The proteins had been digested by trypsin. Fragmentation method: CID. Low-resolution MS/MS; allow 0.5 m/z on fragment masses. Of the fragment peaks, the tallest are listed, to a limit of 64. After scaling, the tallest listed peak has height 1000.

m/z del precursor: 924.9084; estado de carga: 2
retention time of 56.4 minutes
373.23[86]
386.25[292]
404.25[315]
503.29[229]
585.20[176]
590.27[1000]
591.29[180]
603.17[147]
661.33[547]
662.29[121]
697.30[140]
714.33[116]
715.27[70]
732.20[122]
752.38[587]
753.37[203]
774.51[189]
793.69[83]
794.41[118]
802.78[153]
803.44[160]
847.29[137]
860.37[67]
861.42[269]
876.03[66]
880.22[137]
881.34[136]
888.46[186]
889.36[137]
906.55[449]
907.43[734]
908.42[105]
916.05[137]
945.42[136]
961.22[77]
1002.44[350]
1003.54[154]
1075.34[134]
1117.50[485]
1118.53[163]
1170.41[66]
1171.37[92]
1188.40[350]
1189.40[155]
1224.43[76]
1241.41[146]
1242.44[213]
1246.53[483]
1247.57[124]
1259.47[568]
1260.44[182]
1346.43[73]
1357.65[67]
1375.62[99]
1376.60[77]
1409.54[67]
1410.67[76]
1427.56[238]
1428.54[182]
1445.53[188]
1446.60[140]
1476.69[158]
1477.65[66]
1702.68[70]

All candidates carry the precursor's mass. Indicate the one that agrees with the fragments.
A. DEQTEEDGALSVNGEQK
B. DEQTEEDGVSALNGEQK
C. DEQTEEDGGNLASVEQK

The answer is C. The matched b and y ions number 14 for A, 15 for B and 24 for C.

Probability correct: 99%
Assignments:
| m/z | ion |
|---|---|
| 404.25 | y(3) |
| 503.29 | y(4) |
| 590.27 | y(5) |
| 661.33 | y(6) |
| 774.51 | y(7) |
| 888.46 | y(8) |
| 945.42 | y(9) |
| 1002.44 | y(10) |
| 1117.50 | y(11) |
| 1246.53 | y(12) |
| 1375.62 | y(13) |
| 1476.69 | y(14) |
| 802.78 | y(15) 2+ |
| 373.23 | b(3) |
| 603.17 | b(5) |
| 732.20 | b(6) |
| 847.29 | b(7) |
| 961.22 | b(9) |
| 1075.34 | b(10) |
| 1188.40 | b(11) |
| 1259.47 | b(12) |
| 1346.43 | b(13) |
| 1445.53 | b(14) |
| 1702.68 | b(16) |
| 386.25 | y(3)-H2O |
| 1357.65 | y(13)-H2O |
| 585.20 | b(5)-H2O |
| 714.33 | b(6)-H2O |
| 1170.41 | b(11)-H2O |
| 1171.37 | b(11)-NH3 |
| 1241.41 | b(12)-H2O |
| 1242.44 | b(12)-NH3 |
| 1427.56 | b(14)-H2O |
| 916.05 | p-H2O 2+ |
| 591.29 | y(5) isotope |
| 662.29 | y(6) isotope |
| 1003.54 | y(10) isotope |
| 1118.53 | y(11) isotope |
| 1189.40 | b(11) isotope |
| 1247.57 | y(12) isotope |
| 1260.44 | b(12) isotope |
| 1376.60 | y(13) isotope |
| 1446.60 | b(14) isotope |
| 1477.65 | y(14) isotope |